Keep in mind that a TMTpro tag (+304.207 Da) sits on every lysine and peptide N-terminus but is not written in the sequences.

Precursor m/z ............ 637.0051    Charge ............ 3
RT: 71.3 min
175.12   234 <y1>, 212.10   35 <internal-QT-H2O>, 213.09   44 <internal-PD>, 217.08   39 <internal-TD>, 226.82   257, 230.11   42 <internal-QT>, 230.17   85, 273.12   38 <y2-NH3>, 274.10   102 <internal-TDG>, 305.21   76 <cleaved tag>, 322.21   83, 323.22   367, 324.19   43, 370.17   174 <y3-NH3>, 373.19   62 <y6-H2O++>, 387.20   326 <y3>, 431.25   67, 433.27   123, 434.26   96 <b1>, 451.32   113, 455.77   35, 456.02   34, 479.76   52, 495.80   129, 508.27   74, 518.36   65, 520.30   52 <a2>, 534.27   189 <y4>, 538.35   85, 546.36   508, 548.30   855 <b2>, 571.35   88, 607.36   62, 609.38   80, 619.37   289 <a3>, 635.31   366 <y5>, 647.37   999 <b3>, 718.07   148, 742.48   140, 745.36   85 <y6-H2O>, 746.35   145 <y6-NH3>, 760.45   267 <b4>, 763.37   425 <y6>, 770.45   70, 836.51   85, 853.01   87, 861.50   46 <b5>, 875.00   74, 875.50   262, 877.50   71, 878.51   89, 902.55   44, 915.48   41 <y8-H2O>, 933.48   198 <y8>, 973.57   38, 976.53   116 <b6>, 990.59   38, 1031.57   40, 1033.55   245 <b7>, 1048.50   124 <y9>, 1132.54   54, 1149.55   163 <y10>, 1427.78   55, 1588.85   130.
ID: ENVLTDGIQTFPDR
Est. probability: 0.99
Formula: C77[13C]7H134N20[15N]2O28; Error: +1.1 ppm; Explained intensity: 61%; Backbone bonds with an ion: 12 of 13; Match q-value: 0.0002; Observed mass: 1907.993 Da

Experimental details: Digestion of the proteins employed trypsin. The mass spectrometer used for acquisition was Orbitrap Fusion Lumos.